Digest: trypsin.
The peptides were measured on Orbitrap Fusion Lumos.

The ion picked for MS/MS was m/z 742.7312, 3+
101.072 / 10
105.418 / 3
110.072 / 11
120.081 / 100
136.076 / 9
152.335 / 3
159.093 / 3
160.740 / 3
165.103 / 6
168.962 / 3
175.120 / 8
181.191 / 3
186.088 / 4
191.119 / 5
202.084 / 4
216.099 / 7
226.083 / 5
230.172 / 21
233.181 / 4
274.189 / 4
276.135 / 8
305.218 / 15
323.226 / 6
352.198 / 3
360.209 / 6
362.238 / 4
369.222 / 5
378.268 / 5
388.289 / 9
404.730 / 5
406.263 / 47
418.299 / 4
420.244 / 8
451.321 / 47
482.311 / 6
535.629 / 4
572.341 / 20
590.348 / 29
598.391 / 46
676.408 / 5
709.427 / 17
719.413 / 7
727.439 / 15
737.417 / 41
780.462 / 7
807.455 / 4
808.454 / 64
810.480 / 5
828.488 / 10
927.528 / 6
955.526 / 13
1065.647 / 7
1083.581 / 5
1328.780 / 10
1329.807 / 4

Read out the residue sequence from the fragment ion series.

For precursor m/z 742.7312 and charge 3+: neutral mass 2225.172 Da.

y ladder, read from the C-terminal end, beginning with water plus a proton (19.018):
y1 451.321: +432.303 = K(+304.21)
y2 598.391: +147.070 = F
y3 727.439: +129.048 = E
y4 828.488: +101.049 = T
Mass difference, last y ion to MH+: 1397.69 = an unread stretch

Series: b; read from: N-terminus; start: a proton (1.007):
b1 406.263: +405.256 = T with the terminal +304.21
b3 590.348: +184.085 = tentatively P + S, order unknown
b4 737.417: +147.069 = F
b5 808.454: +71.037 = A
b6 955.526: +147.072 = F
b7 1083.581: +128.055 = Q

From b 1083.581, y 828.488 and the neutral mass: 315.12 = tentatively E + W, order unknown

So far the sequence reads (tmtpro)-T[184.085 Da]FAFQ[315.12 Da]TEFK(tmtpro), with masses in place of the unread parts.

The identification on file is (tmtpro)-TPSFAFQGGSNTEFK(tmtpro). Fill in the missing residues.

Gap 184.085 -> PS (184.085)
Gap 315.12 -> GGSN (315.118)
Whole peptide: calculated 2225.161 Da, measured 2225.172.

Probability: 0.99
Interpreted peaks: 120.08 = imm(F); 808.45 = b5; 406.26 = b1; 451.32 = y1; 598.39 = y2; 737.42 = b4; 590.35 = b3; 572.34 = b3-H2O; 709.43 = y3-H2O; 727.44 = y3; 305.22 = whole tag; 955.53 = b6; 101.07 = imm(Q); 828.49 = y4; 276.14 = FQ internal; 719.41 = b4-H2O; 216.10 = NT internal; 780.46 = a5; 927.53 = a6; 378.27 = a1; 810.48 = y4-H2O; 1083.58 = b7; 202.08 = SN internal; 186.09 = QG internal